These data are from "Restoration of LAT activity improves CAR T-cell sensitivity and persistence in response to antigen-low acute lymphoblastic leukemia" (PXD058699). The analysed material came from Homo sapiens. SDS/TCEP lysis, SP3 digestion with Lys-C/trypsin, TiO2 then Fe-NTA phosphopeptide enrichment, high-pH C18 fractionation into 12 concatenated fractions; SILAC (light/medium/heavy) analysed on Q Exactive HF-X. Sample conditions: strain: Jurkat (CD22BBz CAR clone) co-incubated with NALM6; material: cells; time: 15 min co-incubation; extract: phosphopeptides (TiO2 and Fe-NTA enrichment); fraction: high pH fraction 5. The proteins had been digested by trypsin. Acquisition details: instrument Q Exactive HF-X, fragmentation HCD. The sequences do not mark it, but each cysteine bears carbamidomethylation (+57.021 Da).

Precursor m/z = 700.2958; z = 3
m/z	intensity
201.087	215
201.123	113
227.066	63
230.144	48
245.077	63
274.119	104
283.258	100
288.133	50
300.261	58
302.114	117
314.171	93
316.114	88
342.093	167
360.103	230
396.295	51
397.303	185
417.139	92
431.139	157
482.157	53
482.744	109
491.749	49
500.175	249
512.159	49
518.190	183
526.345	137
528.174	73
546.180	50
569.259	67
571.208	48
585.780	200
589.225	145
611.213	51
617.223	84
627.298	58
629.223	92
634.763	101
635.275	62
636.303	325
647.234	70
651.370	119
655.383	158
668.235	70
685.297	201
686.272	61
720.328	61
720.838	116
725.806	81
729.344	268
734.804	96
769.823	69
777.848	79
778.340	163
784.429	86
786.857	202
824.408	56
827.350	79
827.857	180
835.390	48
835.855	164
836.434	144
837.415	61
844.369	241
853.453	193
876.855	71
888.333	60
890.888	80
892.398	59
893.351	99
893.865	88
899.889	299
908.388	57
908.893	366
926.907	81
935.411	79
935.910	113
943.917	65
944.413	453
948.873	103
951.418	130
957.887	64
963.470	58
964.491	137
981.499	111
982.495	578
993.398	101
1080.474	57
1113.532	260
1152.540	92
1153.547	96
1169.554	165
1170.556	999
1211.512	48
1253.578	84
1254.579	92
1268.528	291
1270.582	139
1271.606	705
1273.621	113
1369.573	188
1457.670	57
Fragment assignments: 283.258 = y2 +K[Label:2H(4)]K[Label:2H(4)], 397.303 = y3 +N, 526.345 = y4 +E, 655.383 = y5 +E, 784.429 = y6 +E, 951.418 = y7 +S[Phospho], 1080.474 = y8 +E, 1211.512 = y9 +M, 1268.528 = y10 +G, 634.763 = y10++, 1369.573 = y11 +T, 685.297 = y11++, 778.340 = y12++ +W, 835.855 = y13++ +D, 893.351 = y14++ +D, 957.887 = y15++ +E, 993.398 = y16++ +A, 314.171 = b3 +LAE, 853.453 = y7-H3PO4, 982.495 = y8-H3PO4, 491.749 = y8-H3PO4++, 1113.532 = y9-H3PO4, 1170.556 = y10-H3PO4, 585.780 = y10-H3PO4++, 1271.606 = y11-H3PO4, 636.303 = y11-H3PO4++, 1457.670 = y12-H3PO4, 729.344 = y12-H3PO4++, 769.823 = y12-NH3++, 786.857 = y13-H3PO4++, 827.350 = y13-NH3++, 844.369 = y14-H3PO4++, 908.893 = y15-H3PO4++, 948.873 = y15-H2O++, 944.413 = y16-H3PO4++, 201.087 = AE internal, 227.066 = ED-H2O internal, 245.077 = ED internal, 274.119 = DW-CO internal, 288.133 = WT internal, 302.114 = DW internal, 316.114 = AED internal, 342.093 = EDD-H2O internal, 360.103 = EDD internal, 417.139 = DDW internal, 431.139 = AEDD internal, 518.190 = DDWT internal, 546.180 = EDDW internal
Potential peptides:
- LAEDDWTGMES[Phospho]EEENK[Label:2H(4)]K[Label:2H(4)] (very strong, 99%)
Bond coverage: 15 of 16
From protein: Snurportin-1 (SNUPN, O95149)
Location: 65-81
Organism: Homo sapiens